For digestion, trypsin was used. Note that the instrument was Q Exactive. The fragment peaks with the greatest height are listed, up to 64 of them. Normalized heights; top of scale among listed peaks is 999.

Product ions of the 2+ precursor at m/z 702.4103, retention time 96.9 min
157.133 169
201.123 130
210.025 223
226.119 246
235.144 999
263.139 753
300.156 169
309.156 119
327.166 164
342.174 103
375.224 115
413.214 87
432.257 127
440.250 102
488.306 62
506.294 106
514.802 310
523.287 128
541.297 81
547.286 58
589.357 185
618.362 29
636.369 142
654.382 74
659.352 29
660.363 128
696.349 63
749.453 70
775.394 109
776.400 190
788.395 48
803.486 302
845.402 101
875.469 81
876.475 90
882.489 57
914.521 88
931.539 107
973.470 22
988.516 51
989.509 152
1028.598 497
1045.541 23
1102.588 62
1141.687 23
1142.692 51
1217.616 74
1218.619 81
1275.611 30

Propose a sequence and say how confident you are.
  VYLPQTITILDK, 0.99

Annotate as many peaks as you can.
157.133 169 unknown
201.123 130 unknown
210.025 223 unknown
226.119 246 int PQ
235.144 999 a2
263.139 753 b2
300.156 169 unknown
309.156 119 int PQT-H2O
327.166 164 int PQT
342.174 103 unknown
375.224 115 y3
413.214 87 unknown
432.257 127 unknown
440.250 102 int LPQT
488.306 62 y4
506.294 106 y9-NH3²⁺
514.802 310 y9²⁺
523.287 128 unknown
541.297 81 int PQTIT
547.286 58 unknown
589.357 185 y5
618.362 29 unknown
636.369 142 unknown
654.382 74 int PQTITI
659.352 29 unknown
660.363 128 unknown
696.349 63 unknown
749.453 70 unknown
775.394 109 unknown
776.400 190 unknown
788.395 48 unknown
803.486 302 y7
845.402 101 unknown
875.469 81 unknown
876.475 90 unknown
882.489 57 unknown
914.521 88 y8-NH3
931.539 107 y8
973.470 22 unknown
988.516 51 unknown
989.509 152 unknown
1028.598 497 y9
1045.541 23 unknown
1102.588 62 unknown
1141.687 23 y10
1142.692 51 b10
1217.616 74 unknown
1218.619 81 unknown
1275.611 30 unknown

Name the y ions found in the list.
y3, y4, y5, y7, y8, y9 and y10.

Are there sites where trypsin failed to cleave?
None present.

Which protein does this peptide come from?
Alpha-2-macroglobulin isoform X1 (LOC106612540, A0ABM3FAX4), residues 237 to 248 (shared; other genes: 1).